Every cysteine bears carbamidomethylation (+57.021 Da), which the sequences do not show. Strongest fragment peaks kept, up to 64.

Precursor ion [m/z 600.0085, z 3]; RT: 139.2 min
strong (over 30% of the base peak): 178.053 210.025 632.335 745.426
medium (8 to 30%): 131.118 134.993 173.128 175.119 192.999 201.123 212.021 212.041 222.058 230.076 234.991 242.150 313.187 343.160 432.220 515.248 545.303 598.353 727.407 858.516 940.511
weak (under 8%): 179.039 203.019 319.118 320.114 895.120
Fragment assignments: LS-28 internal (173.128), y1 (175.119), LS internal (201.123), ND internal (230.076), b2 (242.150), b3 (313.187), LND internal (343.160), y3 (432.220), y4 (545.303), b6 (598.353), y5 (632.335), y6-18 (727.407), y6 (745.426), b9 (940.511)
Top candidate: LQALTALNDLLSLQER (firm, 99%)
Modifications: none
Molecular formula: C78H136N22O26
Backbone bonds with an ion: 9 of 15
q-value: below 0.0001
Protein match: Pentacotripeptide-repeat region of PRORP domain-containing protein (LtaPh_1809200, A0A640KFG6)
Residues: 279-294
Residues whose order the peaks leave open: L1-Q2, L4-A6, L7-D9, Q14-E15

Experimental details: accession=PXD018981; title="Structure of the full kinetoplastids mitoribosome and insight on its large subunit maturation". Species listed for the study: Leishmania tarentolae and Trypanosoma cruzi cruzi. The protein sample was treated with trypsin for digestion. For these measurements the instrument was Q Exactive and fragmentation was done by HCD.